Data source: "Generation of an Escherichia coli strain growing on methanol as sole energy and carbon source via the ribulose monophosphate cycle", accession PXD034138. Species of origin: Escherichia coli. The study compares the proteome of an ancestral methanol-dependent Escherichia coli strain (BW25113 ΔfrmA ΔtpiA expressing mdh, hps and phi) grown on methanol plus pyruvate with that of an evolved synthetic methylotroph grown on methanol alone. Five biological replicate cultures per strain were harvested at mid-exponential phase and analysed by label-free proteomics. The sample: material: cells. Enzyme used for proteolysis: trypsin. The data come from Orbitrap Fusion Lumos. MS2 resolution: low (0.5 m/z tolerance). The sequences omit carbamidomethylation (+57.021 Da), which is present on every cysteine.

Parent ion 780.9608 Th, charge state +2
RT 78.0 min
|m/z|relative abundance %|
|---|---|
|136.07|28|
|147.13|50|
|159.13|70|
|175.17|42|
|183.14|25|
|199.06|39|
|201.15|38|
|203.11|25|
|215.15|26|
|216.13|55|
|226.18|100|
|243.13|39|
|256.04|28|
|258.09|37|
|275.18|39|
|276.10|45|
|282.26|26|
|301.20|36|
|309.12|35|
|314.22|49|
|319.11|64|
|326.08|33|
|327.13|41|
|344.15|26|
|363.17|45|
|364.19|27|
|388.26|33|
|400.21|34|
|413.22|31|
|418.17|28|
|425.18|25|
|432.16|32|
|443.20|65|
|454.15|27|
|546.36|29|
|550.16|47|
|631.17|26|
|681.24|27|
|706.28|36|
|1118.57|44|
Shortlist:
1. TNKVSLIVCSALKK	99%
PTMs: only the fixed ones; Elemental formula: C68H125N19O20S; Backbone bonds with an ion: 8 of 13; Neutral mass: 1559.907 Da; Residues whose order the peaks leave open: T1-N2, S5-V8, S10-A11
Annotation:
- 147.13: y1
- 199.06: b2-NH3
- 216.13: b2
- 275.18: y2
- 326.08: b3-H2O
- 327.13: b3-NH3
- 344.15: b3
- 388.26: y3
- 425.18: b4-H2O
- 443.20: b4
- 546.36: y5
- 706.28: y6
- 1118.57: y10